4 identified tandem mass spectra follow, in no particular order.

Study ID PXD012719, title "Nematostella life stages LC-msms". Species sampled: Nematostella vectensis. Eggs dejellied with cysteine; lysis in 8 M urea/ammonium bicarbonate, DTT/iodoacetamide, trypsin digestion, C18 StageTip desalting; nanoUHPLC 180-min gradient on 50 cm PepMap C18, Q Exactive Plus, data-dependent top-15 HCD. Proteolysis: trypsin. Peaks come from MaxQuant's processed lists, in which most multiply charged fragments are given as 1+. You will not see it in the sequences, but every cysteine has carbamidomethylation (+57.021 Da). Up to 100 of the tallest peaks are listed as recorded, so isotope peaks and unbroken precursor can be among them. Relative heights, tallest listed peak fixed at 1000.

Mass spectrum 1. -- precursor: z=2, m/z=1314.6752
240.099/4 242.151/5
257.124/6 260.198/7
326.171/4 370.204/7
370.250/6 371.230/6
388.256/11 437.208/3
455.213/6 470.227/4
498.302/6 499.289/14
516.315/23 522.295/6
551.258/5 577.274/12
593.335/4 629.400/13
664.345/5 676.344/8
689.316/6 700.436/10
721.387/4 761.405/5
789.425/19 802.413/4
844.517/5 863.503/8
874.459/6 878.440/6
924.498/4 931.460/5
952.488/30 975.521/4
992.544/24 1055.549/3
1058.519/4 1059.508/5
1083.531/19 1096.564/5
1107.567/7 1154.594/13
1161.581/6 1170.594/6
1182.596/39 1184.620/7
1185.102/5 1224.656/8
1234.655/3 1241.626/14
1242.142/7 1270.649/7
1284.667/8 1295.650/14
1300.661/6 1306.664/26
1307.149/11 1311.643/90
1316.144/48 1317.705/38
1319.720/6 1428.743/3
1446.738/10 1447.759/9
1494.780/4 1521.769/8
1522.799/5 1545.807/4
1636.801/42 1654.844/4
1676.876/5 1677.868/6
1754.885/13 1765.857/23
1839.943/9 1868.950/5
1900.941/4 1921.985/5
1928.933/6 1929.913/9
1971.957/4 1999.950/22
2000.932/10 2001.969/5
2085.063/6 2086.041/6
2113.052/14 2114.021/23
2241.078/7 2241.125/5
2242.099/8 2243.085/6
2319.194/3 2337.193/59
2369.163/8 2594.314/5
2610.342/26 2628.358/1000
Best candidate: SRGFEVLYMVEPIDEYAIQQLK
Confidence: near certain, 99%
Modifications: none; Share of listed intensity explained: 75%; Stretches of unproven order: S1-E5, P12-I13
Fragment annotation:
m/z 260.198: y2
m/z 388.256: y3
m/z 516.315: y4
m/z 629.400: y5
m/z 700.436: y6
m/z 863.503: y7
m/z 992.544: y8
m/z 1107.567: y9
m/z 1317.705: y11
m/z 1446.738: y12
m/z 1545.807: y13
m/z 577.274: b5
m/z 676.344: b6
m/z 789.425: b7
m/z 952.488: b8
m/z 1083.531: b9
m/z 1182.596: b10
m/z 1311.643: b11
m/z 1521.769: b13
m/z 1636.801: b14
m/z 1765.857: b15
m/z 1999.950: b17
m/z 2113.052: b18
m/z 2241.078: b19
m/z 2369.163: b20
m/z 1241.626: b21^2
m/z 371.230: y3-17
m/z 498.302: y4-18
m/z 499.289: y4-17
m/z 975.521: y8-17
m/z 1428.743: y12-18
m/z 924.498: a8
m/z 1971.957: a17
m/z 2628.358: precursor
m/z 326.171: VEP internal
m/z 455.213: EPID internal
m/z 689.316: PIDEYA internal
m/z 2242.099: b19 isotope
m/z 2243.085: b19 2nd isotope

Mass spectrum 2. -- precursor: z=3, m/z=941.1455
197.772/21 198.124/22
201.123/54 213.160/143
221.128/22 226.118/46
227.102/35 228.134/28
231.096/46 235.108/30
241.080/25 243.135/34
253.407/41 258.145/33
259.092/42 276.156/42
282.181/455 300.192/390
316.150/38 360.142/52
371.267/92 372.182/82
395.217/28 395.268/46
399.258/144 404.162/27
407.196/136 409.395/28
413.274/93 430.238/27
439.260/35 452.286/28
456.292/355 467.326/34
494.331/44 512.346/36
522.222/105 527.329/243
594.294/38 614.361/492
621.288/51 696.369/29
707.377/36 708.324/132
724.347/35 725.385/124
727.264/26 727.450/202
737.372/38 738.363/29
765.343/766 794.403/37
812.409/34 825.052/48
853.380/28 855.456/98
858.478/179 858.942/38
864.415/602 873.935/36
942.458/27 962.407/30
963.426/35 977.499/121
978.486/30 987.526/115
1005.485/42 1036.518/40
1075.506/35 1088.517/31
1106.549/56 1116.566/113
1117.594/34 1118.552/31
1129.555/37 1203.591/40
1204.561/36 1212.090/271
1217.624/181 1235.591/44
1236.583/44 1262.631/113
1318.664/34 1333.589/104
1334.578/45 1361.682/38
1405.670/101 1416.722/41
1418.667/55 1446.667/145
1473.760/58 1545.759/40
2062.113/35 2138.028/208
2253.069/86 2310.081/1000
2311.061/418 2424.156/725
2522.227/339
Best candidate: VSIVLGDEVFREELEEIVGSVDMEK
Confidence: near certain, 99%
Modifications: none; Share of listed intensity explained: 51%; Taxon: Nematostella vectensis; Stretches of unproven order: S2-I3, E8-E13, E24-K25
Fragment annotation:
m/z 276.156: y2
m/z 407.196: y3
m/z 522.222: y4
m/z 621.288: y5
m/z 708.324: y6
m/z 765.343: y7
m/z 864.415: y8
m/z 977.499: y9
m/z 1106.549: y10
m/z 1235.591: y11
m/z 2138.028: y18
m/z 2253.069: y19
m/z 2310.081: y20
m/z 1212.090: y21^2
m/z 2522.227: y22
m/z 1361.682: y24^2
m/z 300.192: b3
m/z 399.258: b4
m/z 512.346: b5
m/z 1473.760: b13
m/z 737.372: b13^2
m/z 258.145: y2-18
m/z 1088.517: y10-18
m/z 1203.591: y21-17^2
m/z 282.181: b3-18
m/z 494.331: b5-18
m/z 371.267: a4
m/z 201.123: SI internal
m/z 213.160: IV internal
m/z 231.096: EE-28 internal
m/z 241.080: EE-18 internal
m/z 243.135: EL internal
m/z 259.092: EE internal
m/z 413.274: SIVL internal

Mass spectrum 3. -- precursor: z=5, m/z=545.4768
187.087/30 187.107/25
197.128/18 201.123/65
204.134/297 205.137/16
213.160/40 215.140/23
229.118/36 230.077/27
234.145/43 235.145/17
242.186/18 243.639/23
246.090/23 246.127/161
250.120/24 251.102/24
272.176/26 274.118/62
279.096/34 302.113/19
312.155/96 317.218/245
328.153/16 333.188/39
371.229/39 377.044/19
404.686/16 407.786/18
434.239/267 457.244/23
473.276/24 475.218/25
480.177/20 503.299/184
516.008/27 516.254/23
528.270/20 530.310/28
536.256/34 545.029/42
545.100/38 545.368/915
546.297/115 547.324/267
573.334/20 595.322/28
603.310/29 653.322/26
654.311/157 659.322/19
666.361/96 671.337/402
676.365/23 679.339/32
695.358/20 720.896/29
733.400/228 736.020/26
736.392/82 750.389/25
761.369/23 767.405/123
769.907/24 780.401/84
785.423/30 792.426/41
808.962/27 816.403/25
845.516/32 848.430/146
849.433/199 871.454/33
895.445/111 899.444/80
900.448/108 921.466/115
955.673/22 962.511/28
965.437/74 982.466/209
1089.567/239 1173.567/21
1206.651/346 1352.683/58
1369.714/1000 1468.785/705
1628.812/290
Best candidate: KKDTFFKPVDYVCISDNYWLGK
Confidence: near certain, 99%
Modifications: only the fixed ones; Share of listed intensity explained: 47%; Taxon: Nematostella vectensis; Stretches of unproven order: K1-T4, K7-D10, S15-D16, G21-K22
Fragment annotation:
m/z 204.134: y2
m/z 317.218: y3
m/z 503.299: y4
m/z 666.361: y5
m/z 780.401: y6
m/z 982.466: y8
m/z 473.276: b4
m/z 767.405: b6
m/z 1206.651: b10
m/z 1369.714: b11
m/z 457.244: b11^3
m/z 1468.785: b12
m/z 1628.812: b13
m/z 871.454: b14^2
m/z 187.107: y2-17
m/z 243.639: y4-17^2
m/z 965.437: y8-17
m/z 603.310: b5-17
m/z 750.389: b6-17
m/z 595.322: b10-17^2
m/z 1352.683: b11-17
m/z 197.128: PV internal
m/z 201.123: IS internal
m/z 230.077: DN internal
m/z 251.102: DY-28 internal
m/z 279.096: DY internal
m/z 312.155: PVD internal
m/z 475.218: PVDY internal
m/z 480.177: SDNY internal
m/z 536.256: YVCI internal
m/z 205.137: y2 isotope

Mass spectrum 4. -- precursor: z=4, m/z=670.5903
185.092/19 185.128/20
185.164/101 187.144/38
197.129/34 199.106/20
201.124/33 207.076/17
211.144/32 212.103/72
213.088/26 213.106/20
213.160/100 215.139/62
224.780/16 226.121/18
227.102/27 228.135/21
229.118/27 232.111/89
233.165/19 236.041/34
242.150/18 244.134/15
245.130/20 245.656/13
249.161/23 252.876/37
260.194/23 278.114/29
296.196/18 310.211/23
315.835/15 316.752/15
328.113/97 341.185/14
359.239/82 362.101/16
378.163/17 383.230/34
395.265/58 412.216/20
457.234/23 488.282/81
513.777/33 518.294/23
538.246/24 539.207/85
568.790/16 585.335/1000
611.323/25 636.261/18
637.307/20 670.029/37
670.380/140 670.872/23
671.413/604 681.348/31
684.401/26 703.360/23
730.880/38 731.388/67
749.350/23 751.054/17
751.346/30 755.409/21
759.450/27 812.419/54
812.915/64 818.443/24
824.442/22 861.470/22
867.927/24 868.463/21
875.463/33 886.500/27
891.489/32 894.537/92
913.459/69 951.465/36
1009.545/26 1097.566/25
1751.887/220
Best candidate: VLLSICSLMDDPNPDDPLVPEIAR
Confidence: very likely, 90%
Modifications: only the fixed ones; Share of listed intensity explained: 47%; Taxon: Nematostella vectensis; Stretches of unproven order: V1-L2, L3-L8, M9-N13, P14-D16, P17-L18, I22-R24
Fragment annotation:
m/z 359.239: y3
m/z 488.282: y4
m/z 585.335: y5
m/z 684.401: y6
m/z 894.537: y8
m/z 611.323: y11^2
m/z 213.160: b2
m/z 886.500: b8
m/z 395.265: b4-18
m/z 755.409: b7-18
m/z 185.164: a2
m/z 185.092: DP-28 internal
m/z 185.128: IA internal
m/z 197.129: VP internal
m/z 199.106: PE-28 internal
m/z 201.124: LS internal
m/z 211.144: PL internal
m/z 212.103: PN internal
m/z 213.088: DP internal
m/z 227.102: PE internal
m/z 245.130: LM internal
m/z 310.211: PLV internal
m/z 328.113: DDP internal
m/z 362.101: MDD internal
m/z 538.246: PDDPL internal
m/z 539.207: PNPDD internal
m/z 636.261: PNPDDP internal
m/z 213.106: PN internal isotope